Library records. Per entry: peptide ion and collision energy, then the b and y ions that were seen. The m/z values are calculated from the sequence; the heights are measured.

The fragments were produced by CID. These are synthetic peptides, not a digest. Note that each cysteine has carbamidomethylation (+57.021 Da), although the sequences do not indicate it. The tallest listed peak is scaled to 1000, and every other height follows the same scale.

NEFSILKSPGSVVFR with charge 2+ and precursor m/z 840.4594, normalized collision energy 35
244.093 <20> <b2>; 322.187 <10> <y2>; 391.161 <130> <b3>; 421.256 <20> <y3>; 460.248 <170> <b8 2+>; 478.193 <60> <b4>; 488.782 <10> <y9 2+>; 520.324 <10> <y4>
545.324 <40> <y10 2+>; 591.277 <50> <b5>; 601.866 <20> <y11 2+>; 607.356 <20> <y5>; 645.382 <60> <y12 2+>; 664.378 <50> <y6>; 704.361 <120> <b6>; 718.917 <310> <y13 2+>
761.430 <770> <y7>; 783.438 <40> <y14 2+>; 832.456 <50> <b7>; 848.462 <1000> <y8>; 919.488 <270> <b8>; 976.557 <730> <y9>; 1089.641 <590> <y10>; 1202.726 <100> <y11>
1259.663 <10> <b12>; 1289.758 <100> <y12>; 1358.731 <10> <b13>; 1436.826 <20> <y13>; 1505.800 <20> <b14>

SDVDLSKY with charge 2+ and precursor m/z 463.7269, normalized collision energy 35
182.081 <912> <y1>; 203.066 <263> <b2>; 302.135 <193> <b3>; 310.176 <246> <y2>; 362.697 <105> <y6 2+>; 373.190 <175> <b7 2+>; 397.208 <351> <y3>; 417.162 <158> <b4>
420.211 <18> <y7 2+>; 510.292 <228> <y4>; 530.246 <298> <b5>; 617.278 <333> <b6>; 625.319 <702> <y5>; 724.388 <562> <y6>; 745.373 <1000> <b7>

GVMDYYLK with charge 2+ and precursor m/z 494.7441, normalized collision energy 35
147.113 <30> <y1>; 157.097 <140> <b2>; 288.138 <80> <b3>; 403.165 <130> <b4>; 416.699 <920> <y6 2+>; 423.260 <180> <y3>; 466.233 <230> <y7 2+>; 566.228 <150> <b5>
586.324 <140> <y4>; 701.350 <420> <y5>; 729.291 <10> <b6>; 832.391 <1000> <y6>; 842.375 <10> <b7>

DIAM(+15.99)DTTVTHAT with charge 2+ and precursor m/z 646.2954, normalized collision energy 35
229.118 <74> <b2>; 300.155 <93> <b3>; 328.162 <74> <y3>; 429.209 <259> <y4>; 447.191 <93> <b4>; 496.721 <56> <y9 2+>; 528.278 <204> <y5>; 532.240 <1000> <y10 2+>
551.248 <241> <b10 2+>; 562.218 <74> <b5>; 586.766 <370> <b11 2+>; 588.782 <37> <y11 2+>; 629.325 <852> <y6>; 663.265 <74> <b6>; 730.373 <148> <y7>; 764.313 <93> <b7>
845.400 <444> <y8>; 863.382 <148> <b8>; 964.429 <56> <b9>; 992.435 <204> <y9>; 1063.472 <296> <y10>; 1101.488 <56> <b10>

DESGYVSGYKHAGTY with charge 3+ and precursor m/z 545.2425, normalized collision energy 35
182.081 <11> <y1>; 245.077 <205> <b2>; 332.109 <34> <b3>; 448.717 <11> <y8 2+>; 492.233 <45> <y9 2+>; 623.299 <68> <y11 2+>; 651.809 <193> <y12 2+>; 695.325 <1000> <y13 2+>
726.823 <23> <b14 2+>

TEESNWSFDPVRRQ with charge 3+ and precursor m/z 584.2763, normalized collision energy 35
231.098 <130> <b2>; 328.204 <130> <y5 2+>; 360.140 <30> <b3>; 385.717 <20> <y6 2+>; 459.279 <30> <y3>; 502.767 <110> <y8 2+>; 558.347 <30> <y4>; 561.215 <20> <b5>
595.807 <100> <y9 2+>; 652.828 <110> <y10 2+>; 655.400 <50> <y5>; 696.344 <430> <y11 2+>; 724.826 <10> <b12 2+>; 747.294 <10> <b6>; 760.866 <1000> <y12 2+>; 802.876 <20> <b13 2+>
825.387 <90> <y13 2+>

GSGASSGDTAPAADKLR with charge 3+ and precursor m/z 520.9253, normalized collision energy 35
202.082 <20> <b3>; 208.653 <10> <y3 2+>; 273.119 <140> <b4>; 360.151 <50> <b5>; 385.730 <190> <y7 2+>; 421.248 <30> <y8 2+>; 447.183 <40> <b6>; 471.772 <100> <y9 2+>
504.205 <70> <b7>; 529.285 <50> <y10 2+>; 557.796 <320> <y11 2+>; 601.312 <410> <y12 2+>; 602.362 <300> <y5>; 644.828 <1000> <y13 2+>; 680.347 <180> <y14 2+>; 708.857 <820> <y15 2+>
770.452 <70> <y7>

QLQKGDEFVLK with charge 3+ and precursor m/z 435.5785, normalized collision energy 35
260.197 <250> <y2>; 359.265 <750> <y3>; 468.263 <1000> <y8 2+>; 506.334 <750> <y4>; 523.269 <750> <b9 2+>; 532.293 <500> <y9 2+>; 579.811 <250> <b10 2+>; 635.376 <500> <y5>

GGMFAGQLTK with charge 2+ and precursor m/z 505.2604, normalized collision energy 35
147.113 <40> <y1>; 246.091 <150> <b3>; 248.160 <210> <y2>; 361.245 <140> <y3>; 382.719 <60> <y7 2+>; 393.159 <260> <b4>; 448.239 <370> <y8 2+>; 464.196 <620> <b5>
476.750 <50> <y9 2+>; 489.303 <100> <y4>; 521.218 <60> <b6>; 546.325 <1000> <y5>; 617.362 <730> <y6>; 649.276 <80> <b7>; 762.360 <230> <b8>; 764.430 <580> <y7>
863.408 <310> <b9>

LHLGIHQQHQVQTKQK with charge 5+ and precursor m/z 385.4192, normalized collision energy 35
147.113 <42> <y1>; 251.150 <750> <b2>; 252.661 <167> <y4 2+>; 275.171 <42> <y2>; 287.171 <125> <y7 3+>; 309.843 <42> <b8 3+>; 316.690 <42> <y5 2+>; 332.858 <83> <y8 3+>
336.203 <167> <b6 2+>; 355.530 <625> <b9 3+>; 364.234 <250> <b3>; 366.224 <375> <y6 2+>; 375.544 <458> <y9 3+>; 398.216 <333> <b10 3+>; 403.266 <42> <y3>; 418.230 <125> <y10 3+>
421.256 <1000> <b4>; 430.253 <417> <y7 2+>; 431.239 <250> <b11 3+>; 464.262 <750> <b8 2+>; 473.925 <125> <b12 3+>; 498.783 <42> <y8 2+>; 501.611 <208> <y12 3+>; 504.314 <167> <y4>
520.618 <1000> <y13 3+>; 532.791 <333> <b9 2+>; 534.340 <167> <b5>; 550.306 <83> <b14 3+>; 558.313 <167> <y14 3+>; 596.820 <83> <b10 2+>; 626.841 <42> <y10 2+>; 632.373 <83> <y5>
646.355 <42> <b11 2+>; 710.384 <42> <b12 2+>

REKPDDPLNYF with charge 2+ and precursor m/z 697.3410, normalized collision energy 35
286.151 <40> <b2>; 329.150 <70> <y2>; 414.246 <110> <b3>; 443.193 <40> <y3>; 476.248 <80> <b8 2+>; 511.299 <30> <b4>; 533.270 <220> <b9 2+>; 614.801 <530> <b10 2+>
626.326 <260> <b5>; 653.329 <570> <y5>; 741.353 <1000> <b6>; 768.356 <80> <y6>; 838.405 <30> <b7>; 951.489 <190> <b8>; 980.436 <80> <y8>; 1065.532 <100> <b9>
1108.531 <10> <y9>